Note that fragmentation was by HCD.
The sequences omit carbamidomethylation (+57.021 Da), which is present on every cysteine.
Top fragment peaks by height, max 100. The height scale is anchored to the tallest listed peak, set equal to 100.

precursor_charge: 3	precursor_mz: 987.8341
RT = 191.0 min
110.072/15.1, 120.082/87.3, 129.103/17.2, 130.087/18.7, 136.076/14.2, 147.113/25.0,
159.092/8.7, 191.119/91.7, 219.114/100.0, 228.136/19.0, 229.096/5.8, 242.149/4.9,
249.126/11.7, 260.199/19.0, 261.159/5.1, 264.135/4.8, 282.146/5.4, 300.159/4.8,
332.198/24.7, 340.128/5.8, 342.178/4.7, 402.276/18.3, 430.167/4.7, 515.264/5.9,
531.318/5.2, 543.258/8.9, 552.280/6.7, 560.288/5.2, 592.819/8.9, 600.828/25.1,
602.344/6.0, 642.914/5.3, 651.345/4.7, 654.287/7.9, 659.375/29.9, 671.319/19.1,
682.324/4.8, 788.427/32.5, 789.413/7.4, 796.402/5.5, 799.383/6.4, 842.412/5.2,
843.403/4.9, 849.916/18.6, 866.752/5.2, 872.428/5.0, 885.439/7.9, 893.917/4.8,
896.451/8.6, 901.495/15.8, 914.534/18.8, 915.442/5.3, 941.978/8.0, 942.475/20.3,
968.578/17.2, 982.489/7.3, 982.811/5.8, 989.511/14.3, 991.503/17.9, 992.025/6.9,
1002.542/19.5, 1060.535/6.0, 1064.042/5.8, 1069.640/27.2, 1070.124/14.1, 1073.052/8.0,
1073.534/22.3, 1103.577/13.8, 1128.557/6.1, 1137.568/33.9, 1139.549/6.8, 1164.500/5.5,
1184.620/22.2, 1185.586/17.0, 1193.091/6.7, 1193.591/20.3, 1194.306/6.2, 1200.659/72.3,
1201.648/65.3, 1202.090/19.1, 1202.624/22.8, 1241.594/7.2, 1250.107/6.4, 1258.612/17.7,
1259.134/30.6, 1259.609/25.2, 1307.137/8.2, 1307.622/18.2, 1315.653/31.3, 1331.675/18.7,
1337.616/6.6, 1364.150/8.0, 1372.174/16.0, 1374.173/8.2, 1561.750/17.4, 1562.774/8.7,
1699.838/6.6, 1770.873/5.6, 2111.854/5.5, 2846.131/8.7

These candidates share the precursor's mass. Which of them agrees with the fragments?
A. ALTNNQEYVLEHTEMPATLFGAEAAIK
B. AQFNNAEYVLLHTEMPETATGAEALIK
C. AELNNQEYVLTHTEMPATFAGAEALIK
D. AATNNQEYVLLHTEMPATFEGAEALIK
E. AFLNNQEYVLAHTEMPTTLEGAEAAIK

Select E (AFLNNQEYVLAHTEMPTTLEGAEAAIK).

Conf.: 99%
Assignments: b2 (219.11) | a2 (191.12) | F immonium (120.08) | y12 (1200.66) | y21^2 (1137.57) | y8 (788.43) | y24^2 (1315.65) | y7 (659.38) | y12^2 (600.83) | y1 (147.11) | b3 (332.20) | y10 (1002.54) | b6-17 (671.32) | y2 (260.20) | int(LN) (228.14) | y13 (1331.68) | y1-17 (130.09) | y16^2 (849.92) | y4 (402.28) | b24-17^2 (1307.62) | y19^2 (991.50) | y23^2 (1258.61) | y15 (1561.75) | y1-18 (129.10) | y25^2 (1372.17) | y9 (901.50) | H immonium (110.07) | Y immonium (136.08) | y11 (1103.58) | b5-17 (543.26) | b24-18^2 (1307.14) | y20^2 (1073.05) | y18^2 (941.98) | y17^2 (885.44) | y22-17^2 (1193.09) | b7-18 (799.38) | y23-17^2 (1250.11) | y21-18^2 (1128.56) | y6 (602.34) | y20-18^2 (1064.04) | b5 (560.29) | y5 (531.32) | int(FL) (261.16) | b15-18^2 (872.43) | int(LNN) (342.18)